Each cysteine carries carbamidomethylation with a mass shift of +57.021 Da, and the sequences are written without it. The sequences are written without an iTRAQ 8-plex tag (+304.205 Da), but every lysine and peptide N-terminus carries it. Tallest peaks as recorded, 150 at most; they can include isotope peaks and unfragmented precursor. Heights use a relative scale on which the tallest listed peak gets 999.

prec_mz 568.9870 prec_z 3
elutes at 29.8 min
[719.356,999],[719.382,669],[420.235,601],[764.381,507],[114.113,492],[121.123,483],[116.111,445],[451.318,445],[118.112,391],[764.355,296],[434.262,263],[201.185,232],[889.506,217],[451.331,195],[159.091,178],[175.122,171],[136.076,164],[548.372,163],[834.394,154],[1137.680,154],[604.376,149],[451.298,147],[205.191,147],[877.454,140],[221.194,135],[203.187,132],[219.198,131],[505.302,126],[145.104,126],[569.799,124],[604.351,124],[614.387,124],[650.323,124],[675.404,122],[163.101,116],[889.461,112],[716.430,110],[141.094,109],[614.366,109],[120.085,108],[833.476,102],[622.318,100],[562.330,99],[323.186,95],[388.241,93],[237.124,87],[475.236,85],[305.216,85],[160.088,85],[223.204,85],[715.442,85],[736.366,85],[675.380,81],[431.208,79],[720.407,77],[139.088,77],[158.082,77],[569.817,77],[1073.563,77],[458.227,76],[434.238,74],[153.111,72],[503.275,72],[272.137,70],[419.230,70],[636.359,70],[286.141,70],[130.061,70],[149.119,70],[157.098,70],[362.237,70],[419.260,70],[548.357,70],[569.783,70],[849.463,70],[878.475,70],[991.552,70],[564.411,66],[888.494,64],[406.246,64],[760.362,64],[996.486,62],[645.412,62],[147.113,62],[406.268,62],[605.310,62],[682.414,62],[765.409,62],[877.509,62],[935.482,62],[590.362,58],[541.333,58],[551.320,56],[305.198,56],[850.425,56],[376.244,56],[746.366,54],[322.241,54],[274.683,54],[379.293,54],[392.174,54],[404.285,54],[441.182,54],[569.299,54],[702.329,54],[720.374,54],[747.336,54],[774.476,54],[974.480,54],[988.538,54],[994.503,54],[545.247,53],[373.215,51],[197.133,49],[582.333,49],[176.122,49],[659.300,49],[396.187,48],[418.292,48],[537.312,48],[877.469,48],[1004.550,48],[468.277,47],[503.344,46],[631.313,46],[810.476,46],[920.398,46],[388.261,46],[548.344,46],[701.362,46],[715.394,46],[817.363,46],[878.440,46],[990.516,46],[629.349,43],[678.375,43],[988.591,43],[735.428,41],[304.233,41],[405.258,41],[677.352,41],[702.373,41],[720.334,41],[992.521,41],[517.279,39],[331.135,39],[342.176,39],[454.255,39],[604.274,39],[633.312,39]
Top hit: ESENLLTYK
Estimated confidence: firm
Close rivals: none
Molecular formula: C62[13C]14H125N17[15N]2O24 | Theoretical neutral mass: 1703.9555 Da | Precursor error: -9.6 ppm | Matched intensity: 26% | Backbone bonds with an ion: 7 of 8
Peak identities:
  451.318 y(1)
  614.387 y(2)
  715.442 y(3)
  636.359 y(8)^2
  434.262 b(1)
  650.323 b(3)
  764.381 b(4)
  877.454 b(5)
  406.246 y(4)-NH3^2
  503.275 b(2)-H2O
  746.366 b(4)-H2O
  747.336 b(4)-NH3
  1073.563 b(7)-H2O
  406.268 a(1)
  849.463 a(5)
  136.076 imm Y
  305.216 whole tag
  114.113 reporter
  116.111 reporter
  118.112 reporter
  121.123 reporter

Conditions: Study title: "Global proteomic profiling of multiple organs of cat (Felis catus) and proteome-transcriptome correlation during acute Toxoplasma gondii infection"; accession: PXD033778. In terms of species, the sample is from Felis catus. The sample: time: 7 days post-infection. For digestion, trypsin was used. Source instrument: TripleTOF 5600.